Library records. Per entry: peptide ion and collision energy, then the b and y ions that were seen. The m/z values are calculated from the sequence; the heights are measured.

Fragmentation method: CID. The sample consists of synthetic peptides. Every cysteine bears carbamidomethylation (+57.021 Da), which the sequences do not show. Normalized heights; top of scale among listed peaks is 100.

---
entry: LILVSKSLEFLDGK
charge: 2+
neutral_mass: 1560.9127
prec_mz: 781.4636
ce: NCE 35
m_z: [227.175,319.161,340.259,411.224,427.789,432.245,439.328,518.787,526.360,562.303,579.314,611.838,622.387,654.455,668.380,679.900,708.356,724.922,741.487,821.440,854.571,908.472,983.614,1036.567,1123.599,1130.682,1222.668,1243.766,1335.752,1358.793,1415.814]
h: [8.8,11.8,26.5,7.4,4.4,8.8,10.3,4.4,5.9,14.7,30.9,22.1,2.9,14.7,100.0,2.9,19.1,14.7,14.7,16.2,7.4,80.9,17.7,32.3,88.2,8.8,30.9,10.3,19.1,33.8,7.4]
label: ["b2","y3","b3","y7(2+)","b8(2+)","y4","b4","y9(2+)","b5","y10(2+)","y5","y11(2+)","b11(2+)","b6","y12(2+)","b12(2+)","y6","y13(2+)","b7","y7","b8","y8","b9","y9","y10","b10","y11","b11","y12","b12","b13"]

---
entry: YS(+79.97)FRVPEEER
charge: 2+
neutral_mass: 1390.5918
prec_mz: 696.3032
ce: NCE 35
m_z: [304.162,379.688,433.204,457.738,531.272,562.247,614.772,634.238,659.299,733.307,758.368,959.402,1088.445,1217.487]
h: [37.0,1.0,9.0,9.0,100.0,2.0,3.0,10.0,40.0,26.0,14.0,5.0,7.0,3.0]
label: ["y2","y6(2+)","y3","y7(2+)","y8(2+)","y4","y9(2+)","b4","y5","b5","y6","b7","b8","b9"]

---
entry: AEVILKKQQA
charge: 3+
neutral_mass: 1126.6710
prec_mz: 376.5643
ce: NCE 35
m_z: [201.087,300.155,358.227,414.769,455.790,464.303,519.819,528.824]
h: [19.0,2.0,2.0,17.0,2.0,100.0,4.0,11.0]
label: ["b2","b3","y6(2+)","y7(2+)","b8(2+)","y8(2+)","b9(2+)","y9(2+)"]

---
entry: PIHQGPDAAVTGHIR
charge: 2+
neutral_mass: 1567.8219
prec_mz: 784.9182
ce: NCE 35
m_z: [288.203,348.203,377.222,425.262,476.262,482.283,493.756,518.780,533.283,547.291,583.331,611.320,630.336,641.320,679.850,682.399,697.862,736.392,745.363,753.437,816.400,824.474,887.437,939.501,986.505,1036.553,1087.553,1093.575,1144.575,1221.633,1281.633,1358.692,1394.718]
h: [1.0,7.0,3.0,1.0,9.0,5.0,3.0,2.0,13.0,4.0,12.0,5.0,1.0,1.0,100.0,9.0,2.0,10.0,16.0,16.0,4.0,28.0,5.0,2.0,7.0,37.0,2.0,71.0,2.0,15.0,2.0,3.0,6.0]
label: ["y2","b3","y7(2+)","y3","b4","y4","b10(2+)","y10(2+)","b5","y11(2+)","y5","y12(2+)","b6","b13(2+)","y13(2+)","y6","b14(2+)","y14(2+)","b7","y7","b8","y8","b9","y9","b10","y10","b11","y11","b12","y12","b13","y13","b14"]

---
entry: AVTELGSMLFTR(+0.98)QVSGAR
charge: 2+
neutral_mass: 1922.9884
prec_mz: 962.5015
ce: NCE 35
m_z: [303.178,390.210,401.203,489.278,514.287,571.309,617.337,654.337,658.341,677.351,762.404,774.422,789.381,826.925,839.927,875.469,877.449,902.465,1022.538,1049.534,1135.622,1150.581,1266.662,1307.666,1353.694,1410.716,1435.725,1523.800,1534.793,1621.825,1678.847,1749.884]
h: [29.0,66.0,2.0,35.0,9.0,7.0,80.0,1.0,8.0,1.0,4.0,47.0,27.0,6.0,2.0,75.0,8.0,82.0,100.0,49.0,74.0,35.0,22.0,32.0,18.0,36.0,21.0,5.0,68.0,45.0,4.0,30.0]
label: ["y3","y4","b4","y5","b5","b6","y6","b12(2+)","b7","y12(2+)","y14(2+)","y7","b8","y15(2+)","b16(2+)","y8","y16(2+)","b9","y9","b10","y10","b11","y11","b12","y12","y13","b13","y14","b14","b15","b16","b17"]